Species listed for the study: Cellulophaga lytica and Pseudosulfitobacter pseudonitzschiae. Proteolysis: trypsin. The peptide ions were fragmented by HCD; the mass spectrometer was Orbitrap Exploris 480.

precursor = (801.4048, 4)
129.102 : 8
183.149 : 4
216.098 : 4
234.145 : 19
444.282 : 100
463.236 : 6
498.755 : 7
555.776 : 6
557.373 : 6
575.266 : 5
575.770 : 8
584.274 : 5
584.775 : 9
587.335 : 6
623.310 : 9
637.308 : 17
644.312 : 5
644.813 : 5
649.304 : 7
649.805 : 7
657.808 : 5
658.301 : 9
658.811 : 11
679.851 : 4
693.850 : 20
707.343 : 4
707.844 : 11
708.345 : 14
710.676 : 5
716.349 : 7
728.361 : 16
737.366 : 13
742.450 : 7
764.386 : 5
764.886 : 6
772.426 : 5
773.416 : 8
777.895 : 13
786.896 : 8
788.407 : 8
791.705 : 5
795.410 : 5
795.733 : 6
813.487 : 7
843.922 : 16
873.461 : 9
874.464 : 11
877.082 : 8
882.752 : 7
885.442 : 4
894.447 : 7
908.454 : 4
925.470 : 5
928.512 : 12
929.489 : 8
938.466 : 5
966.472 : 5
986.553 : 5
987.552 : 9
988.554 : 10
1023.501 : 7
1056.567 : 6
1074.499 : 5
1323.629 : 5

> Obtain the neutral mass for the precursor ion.
3201.590 Da, i.e. (m/z − 1.00728) × 4.

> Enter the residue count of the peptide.
Its length is 31 residues.

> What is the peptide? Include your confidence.
GAFDRIQHAGGYISVNTSGNTQDANAIPISK
Confidence in the match: firm, 99%

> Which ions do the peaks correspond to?
234.145 = y2; 444.282 = y4; 557.373 = y5; 742.450 = y7; 813.487 = y8; 928.512 = y9; 1056.567 = y10; 788.407 = b7; 925.470 = b8; 463.236 = b8++; 498.755 = b9++; 555.776 = b11++; 637.308 = b12++; 693.850 = b13++; 737.366 = b14++; 786.896 = b15++; 843.922 = b16++; 894.447 = b17++; 966.472 = b19++; 1023.501 = b20++; 716.349 = b21+++; 1323.629 = b26++; 882.752 = b26+++; 129.102 = y1-H2O; 728.361 = b14-H2O++; 777.895 = b15-H2O++; 885.442 = b17-H2O++; 216.098 = internal-NT